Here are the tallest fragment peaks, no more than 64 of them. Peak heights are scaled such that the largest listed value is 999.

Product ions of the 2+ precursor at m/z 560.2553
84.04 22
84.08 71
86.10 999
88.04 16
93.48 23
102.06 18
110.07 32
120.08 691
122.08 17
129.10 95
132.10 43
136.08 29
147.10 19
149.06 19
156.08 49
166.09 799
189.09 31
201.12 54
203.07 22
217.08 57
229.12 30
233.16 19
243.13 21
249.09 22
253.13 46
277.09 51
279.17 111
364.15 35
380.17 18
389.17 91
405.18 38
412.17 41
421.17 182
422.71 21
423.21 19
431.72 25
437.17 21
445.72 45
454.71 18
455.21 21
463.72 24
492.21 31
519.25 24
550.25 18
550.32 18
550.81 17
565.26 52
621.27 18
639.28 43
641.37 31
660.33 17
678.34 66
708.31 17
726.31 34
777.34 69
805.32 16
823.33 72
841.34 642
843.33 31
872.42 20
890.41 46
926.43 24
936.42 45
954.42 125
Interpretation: M(+15.99)EKSFSDLF
Chance of being right: 0.99
Molecular formula: C50H74N10O17S
Explained intensity: 79%
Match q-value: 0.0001
From protein: Transforming acidic coiled-coil-containing protein 3 (TACC3, Q9Y6A5)
Residues: 718-726
Protein's organism: Homo sapiens
Neutral mass: 1118.496 Da
Fragment ions: 86.10 -> L/I immonium, 166.09 -> y1, 120.08 -> F immonium, 841.34 -> b7, 421.17 -> b7++, 954.42 -> b8, 279.17 -> y2, 823.33 -> b7-H2O, 84.08 -> K-NH3 immonium, 777.34 -> b7-CH4SO, 201.12 -> internal DL-CO, 277.09 -> b2, 936.42 -> b8-H2O, 639.28 -> b5, 412.17 -> b7-H2O++, 405.18 -> b3, 726.31 -> b6, 492.21 -> b4, 229.12 -> internal DL, 926.43 -> a8, 84.04 -> E-H2O immonium, 249.09 -> a2, 203.07 -> internal SD, 437.17 -> internal SFSD, 621.27 -> b5-H2O, 102.06 -> E immonium, 708.31 -> b6-H2O, 88.04 -> D immonium

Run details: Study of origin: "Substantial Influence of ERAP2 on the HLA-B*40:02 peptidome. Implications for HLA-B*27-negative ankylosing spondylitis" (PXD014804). Species: Homo sapiens. Sample details: strain: HMy2.C1R transfected with HLA-B*40:02; material: B lymphoblastoid cells; extract: HLA class I-bound peptides (W6/32 immunoaffinity, acid elution). There was no protease digestion in this experiment. Mass spectrometer Q Exactive, fragmentation HCD.